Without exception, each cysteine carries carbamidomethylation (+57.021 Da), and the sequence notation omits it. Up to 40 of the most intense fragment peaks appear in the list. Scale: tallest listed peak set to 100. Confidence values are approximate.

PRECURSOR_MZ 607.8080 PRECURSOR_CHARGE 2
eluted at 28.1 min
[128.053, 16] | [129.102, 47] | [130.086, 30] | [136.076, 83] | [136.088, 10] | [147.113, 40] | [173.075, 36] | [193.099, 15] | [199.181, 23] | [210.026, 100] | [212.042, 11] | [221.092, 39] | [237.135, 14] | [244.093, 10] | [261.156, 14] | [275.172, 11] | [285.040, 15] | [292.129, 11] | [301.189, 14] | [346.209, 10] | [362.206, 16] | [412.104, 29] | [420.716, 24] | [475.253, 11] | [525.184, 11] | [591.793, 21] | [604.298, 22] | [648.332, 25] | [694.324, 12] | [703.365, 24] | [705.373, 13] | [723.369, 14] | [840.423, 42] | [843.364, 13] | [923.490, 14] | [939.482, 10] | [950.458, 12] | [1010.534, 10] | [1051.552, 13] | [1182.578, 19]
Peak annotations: 136.076 -> immonium Y, 129.102 -> y1-H2O, 147.113 -> y1, 221.092 -> b2, 130.086 -> y1-NH3, 362.206 -> y3, 193.099 -> a2, 723.369 -> y6, 923.490 -> y8, 261.156 -> y2, 1051.552 -> y10, 292.129 -> b3, 475.253 -> LDFV internal
Interpretation: YGASLDFVTNK (confidence 0.99)
Modifications: none
Molecular formula: C55H83N13O18
Calculated monoisotopic mass: 1213.5979 Da
Precursor mass error: +2.9 ppm
Bonds covered: 7 of 10
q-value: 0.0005
Stretches of unproven order: S4-L5, D6-V8

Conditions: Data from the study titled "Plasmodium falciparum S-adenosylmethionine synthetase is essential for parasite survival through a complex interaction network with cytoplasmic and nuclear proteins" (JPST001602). The sample: organism: Plasmodium falciparum; strain: NF54; extract: streptavidin pull-down of biotinylated proteins; method: nanoLC-MS/MS Orbitrap Exploris 480 DDA positive mode. The proteins had been digested by trypsin. Fragmentation by HCD.